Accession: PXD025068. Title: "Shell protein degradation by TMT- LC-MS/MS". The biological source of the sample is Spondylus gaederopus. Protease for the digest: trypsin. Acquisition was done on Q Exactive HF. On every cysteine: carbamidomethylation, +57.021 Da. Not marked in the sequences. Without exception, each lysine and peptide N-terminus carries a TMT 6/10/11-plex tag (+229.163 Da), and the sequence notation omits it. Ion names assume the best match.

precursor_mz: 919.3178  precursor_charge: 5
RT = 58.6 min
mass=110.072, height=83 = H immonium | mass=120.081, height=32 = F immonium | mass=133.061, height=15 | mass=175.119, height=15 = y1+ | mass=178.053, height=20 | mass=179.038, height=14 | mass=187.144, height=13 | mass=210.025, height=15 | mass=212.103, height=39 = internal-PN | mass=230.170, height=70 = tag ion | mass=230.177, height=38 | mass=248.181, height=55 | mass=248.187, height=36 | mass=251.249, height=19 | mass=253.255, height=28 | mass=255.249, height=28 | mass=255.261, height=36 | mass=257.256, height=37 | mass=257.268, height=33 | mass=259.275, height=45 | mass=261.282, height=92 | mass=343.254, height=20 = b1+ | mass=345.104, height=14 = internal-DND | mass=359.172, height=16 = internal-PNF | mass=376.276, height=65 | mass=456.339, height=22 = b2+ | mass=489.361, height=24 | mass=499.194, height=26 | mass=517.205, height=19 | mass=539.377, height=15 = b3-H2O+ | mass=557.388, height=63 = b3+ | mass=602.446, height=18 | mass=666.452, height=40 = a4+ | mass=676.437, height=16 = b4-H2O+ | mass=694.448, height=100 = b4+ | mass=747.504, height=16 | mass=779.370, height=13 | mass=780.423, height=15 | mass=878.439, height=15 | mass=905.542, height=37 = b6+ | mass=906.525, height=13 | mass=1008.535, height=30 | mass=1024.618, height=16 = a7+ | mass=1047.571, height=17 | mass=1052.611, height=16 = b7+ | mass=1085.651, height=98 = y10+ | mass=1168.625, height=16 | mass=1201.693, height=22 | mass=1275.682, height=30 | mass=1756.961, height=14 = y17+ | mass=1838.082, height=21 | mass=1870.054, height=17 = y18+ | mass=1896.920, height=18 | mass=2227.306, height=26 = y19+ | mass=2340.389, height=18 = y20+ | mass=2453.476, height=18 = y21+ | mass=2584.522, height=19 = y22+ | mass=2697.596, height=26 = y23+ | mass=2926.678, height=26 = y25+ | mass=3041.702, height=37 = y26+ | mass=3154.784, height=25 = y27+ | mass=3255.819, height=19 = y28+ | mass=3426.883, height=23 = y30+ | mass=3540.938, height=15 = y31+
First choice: IITHPNFNGNTLDNDIMLIKLSSPATLN[Deamidated]SRVATVSLPR
How sure: fair
Alternative assignments: IITHPNFNGNTLDN[Deamidated]DIMLIKLSSPATLNSRVATVSLPR - speculative
The site of the modification is ambiguous.